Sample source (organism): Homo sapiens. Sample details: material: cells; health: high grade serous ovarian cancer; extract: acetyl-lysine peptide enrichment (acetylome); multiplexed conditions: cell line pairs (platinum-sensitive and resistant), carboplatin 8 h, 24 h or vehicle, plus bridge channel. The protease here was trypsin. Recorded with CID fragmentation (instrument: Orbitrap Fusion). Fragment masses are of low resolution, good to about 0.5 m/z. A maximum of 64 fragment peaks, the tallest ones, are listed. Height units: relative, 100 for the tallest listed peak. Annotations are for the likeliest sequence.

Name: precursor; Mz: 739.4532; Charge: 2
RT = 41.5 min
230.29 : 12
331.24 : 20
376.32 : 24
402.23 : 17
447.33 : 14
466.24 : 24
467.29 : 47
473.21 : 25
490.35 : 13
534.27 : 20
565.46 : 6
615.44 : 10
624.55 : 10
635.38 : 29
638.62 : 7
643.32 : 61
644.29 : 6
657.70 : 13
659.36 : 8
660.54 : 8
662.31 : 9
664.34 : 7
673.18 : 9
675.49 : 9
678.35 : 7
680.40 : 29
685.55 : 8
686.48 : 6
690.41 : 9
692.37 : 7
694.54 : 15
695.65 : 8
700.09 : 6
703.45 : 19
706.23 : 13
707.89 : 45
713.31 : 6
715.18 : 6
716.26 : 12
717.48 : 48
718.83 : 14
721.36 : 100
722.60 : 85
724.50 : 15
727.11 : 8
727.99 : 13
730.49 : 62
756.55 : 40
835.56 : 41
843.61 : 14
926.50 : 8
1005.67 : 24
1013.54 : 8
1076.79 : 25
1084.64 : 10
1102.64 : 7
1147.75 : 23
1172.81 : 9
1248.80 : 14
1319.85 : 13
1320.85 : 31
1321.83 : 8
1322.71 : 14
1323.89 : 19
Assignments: 376.32 [y1 +K[TMT6plex]], 447.33 [y2 +A], 534.27 [y3 +S], 635.38 [y4 +T], 835.56 [y6 +LS], 1005.67 [y7 +K[Acetyl]], 1076.79 [y8 +A], 1147.75 [y9 +A], 331.24 [b1 +[TMT6plex]-T], 402.23 [b2 +A], 473.21 [b3 +A], 643.32 [b4 +K[Acetyl]], 756.55 [b5 +L], 843.61 [b6 +S], 1102.64 [b9 +TSA], 565.46 [y9-H2O(2+)], 926.50 [b7-H2O], 1013.54 [b8-H2O], 1084.64 [b9-H2O], 615.44 [a4], 730.49 [precursor-H2O(2+)], 644.29 [b4 M+1]
Candidates:
* [TMT6plex]-TAAK[Acetyl]LSTSAK[TMT6plex]: 99%
Modifications: a TMT 6/10/11-plex tag on the N-terminus, acetylation on K4 and a TMT 6/10/11-plex tag on K10 | Formula: C59[13C]8H118N14[15N]2O20 | Mass error: +0.1 ppm | Source protein: Ubiquitin-conjugating enzyme E2 E2 (UBE2E2, Q96LR5) | Position in protein: 49-58 | Taxon: Homo sapiens | Precursor neutral mass: 1476.892 Da | Residues the ladder does not order: none